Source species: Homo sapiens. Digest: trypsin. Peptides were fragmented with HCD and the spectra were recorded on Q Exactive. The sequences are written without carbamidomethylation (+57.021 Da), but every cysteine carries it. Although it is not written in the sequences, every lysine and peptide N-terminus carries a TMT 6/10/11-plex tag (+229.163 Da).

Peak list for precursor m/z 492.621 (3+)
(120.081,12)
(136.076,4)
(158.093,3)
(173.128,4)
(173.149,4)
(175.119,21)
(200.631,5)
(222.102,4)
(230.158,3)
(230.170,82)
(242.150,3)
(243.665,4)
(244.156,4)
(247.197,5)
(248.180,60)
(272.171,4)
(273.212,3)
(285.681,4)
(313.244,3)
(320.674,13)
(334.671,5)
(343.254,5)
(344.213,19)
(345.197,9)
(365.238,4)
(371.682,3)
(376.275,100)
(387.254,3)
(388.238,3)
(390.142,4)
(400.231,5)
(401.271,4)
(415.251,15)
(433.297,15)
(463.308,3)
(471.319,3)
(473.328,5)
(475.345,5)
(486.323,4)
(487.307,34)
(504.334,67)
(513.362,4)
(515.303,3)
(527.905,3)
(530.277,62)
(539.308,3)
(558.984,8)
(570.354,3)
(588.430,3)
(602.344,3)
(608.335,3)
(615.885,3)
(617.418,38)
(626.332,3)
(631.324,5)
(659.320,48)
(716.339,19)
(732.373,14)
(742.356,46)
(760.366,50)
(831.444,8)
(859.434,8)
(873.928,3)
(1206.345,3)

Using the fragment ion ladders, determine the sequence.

The precursor sits at m/z 492.621 with charge 3+, so the neutral mass is 1474.841 Da.

y ions, from the C-terminus, starting at water plus a proton (19.018):
y1 376.275: +357.257 = K(+229.16)
y2 504.334: +128.059 = Q
y3 617.418: +113.084 = L/I
From the final y ion to the whole peptide (MH+): 858.43 = unidentified residues

For the b series, read from the N-terminus and start from a proton (1.007):
b1 344.213: +343.206 = N with the terminal +229.16
b2 415.251: +71.038 = A
b3 530.277: +115.026 = D
b4 659.320: +129.043 = E
b5 760.366: +101.046 = T
b6 859.434: +99.068 = V
From: last b ion; to: whole peptide (MH+ - H2O); difference: 598.40 = unidentified residues

The peptide in the match is NADETVLQK, at 1474.840 Da by calculation. The masses do not tell L from I, so that choice is not read from the ladders.

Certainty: 0.99
Peak identities: {"y1": 376.275, "whole tag": 230.170, "y2": 504.334, "b3": 530.277, "b5": 760.366, "b4": 659.320, "b5-H2O": 742.356, "y3": 617.418, "y2-NH3": 487.307, "b1": 344.213, "b2": 415.251, "a5": 732.373, "b6": 859.434, "a6": 831.444, "a4": 631.324, "y2-NH3(2+)": 244.156, "y2-H2O": 486.323, "a2": 387.254, "int LQ": 242.150}